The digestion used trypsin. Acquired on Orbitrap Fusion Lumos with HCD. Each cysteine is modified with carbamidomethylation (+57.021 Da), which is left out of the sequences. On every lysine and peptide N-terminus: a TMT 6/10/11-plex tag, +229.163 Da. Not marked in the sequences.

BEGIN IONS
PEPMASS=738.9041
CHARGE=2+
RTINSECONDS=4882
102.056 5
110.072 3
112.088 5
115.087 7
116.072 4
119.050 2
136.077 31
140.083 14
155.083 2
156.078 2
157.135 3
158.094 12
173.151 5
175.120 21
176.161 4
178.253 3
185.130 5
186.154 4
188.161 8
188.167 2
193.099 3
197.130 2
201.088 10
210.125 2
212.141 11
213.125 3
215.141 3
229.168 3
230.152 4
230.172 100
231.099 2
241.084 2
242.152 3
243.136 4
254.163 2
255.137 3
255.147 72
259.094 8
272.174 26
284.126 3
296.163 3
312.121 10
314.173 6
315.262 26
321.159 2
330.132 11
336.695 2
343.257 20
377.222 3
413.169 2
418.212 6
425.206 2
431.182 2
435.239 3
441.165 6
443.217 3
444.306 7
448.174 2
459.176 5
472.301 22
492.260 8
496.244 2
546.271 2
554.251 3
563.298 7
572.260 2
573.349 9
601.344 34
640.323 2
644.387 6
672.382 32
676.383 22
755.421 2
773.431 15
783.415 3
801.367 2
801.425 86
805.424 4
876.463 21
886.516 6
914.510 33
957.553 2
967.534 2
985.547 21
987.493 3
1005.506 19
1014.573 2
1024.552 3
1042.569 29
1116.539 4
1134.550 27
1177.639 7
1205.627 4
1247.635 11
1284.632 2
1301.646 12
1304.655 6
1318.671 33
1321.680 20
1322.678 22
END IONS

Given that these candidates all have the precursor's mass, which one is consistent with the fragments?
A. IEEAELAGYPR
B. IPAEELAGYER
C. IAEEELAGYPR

The answer is A.

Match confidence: almost certain
Fragment ions: 230.172 -> intact tag; 801.425 -> b5; 255.147 -> y2-NH3; 601.344 -> b3; 914.510 -> b6; 672.382 -> b4; 136.077 -> immonium Y; 1042.569 -> b8; 1134.550 -> y10; 272.174 -> y2; 315.262 -> a1; 676.383 -> y6; 472.301 -> b2; 876.463 -> y8; 175.120 -> y1; 985.547 -> b7; 343.257 -> b1; 1005.506 -> y9; 773.431 -> a5; 158.094 -> y1-NH3; 330.132 -> internal EEA; 312.121 -> internal EEA-H2O; 201.088 -> internal EA; 573.349 -> a3; 259.094 -> internal EE; 492.260 -> y4; 563.298 -> y5; 444.306 -> a2; 1177.639 -> a9; 314.173 -> internal AEL; 886.516 -> a6; 418.212 -> y3-NH3; 644.387 -> a4; 185.130 -> internal LA; 459.176 -> internal EEAE; 102.056 -> immonium E; 112.088 -> immonium R-NH3; 1116.539 -> y10-H2O; 243.136 -> internal EL; 805.424 -> y7; 1205.627 -> b9; 987.493 -> y9-H2O; 215.141 -> internal EL-CO; 296.163 -> internal AEL-H2O; 157.135 -> internal LA-CO; 435.239 -> y3; 783.415 -> b5-H2O; 443.217 -> internal EAEL; 242.152 -> internal LAG; 1024.552 -> b8-H2O; 254.163 -> y2-H2O; 957.553 -> a7; 231.099 -> internal EE-CO; 546.271 -> y5-NH3; 1014.573 -> a8; 967.534 -> b7-H2O; 241.084 -> internal EE-H2O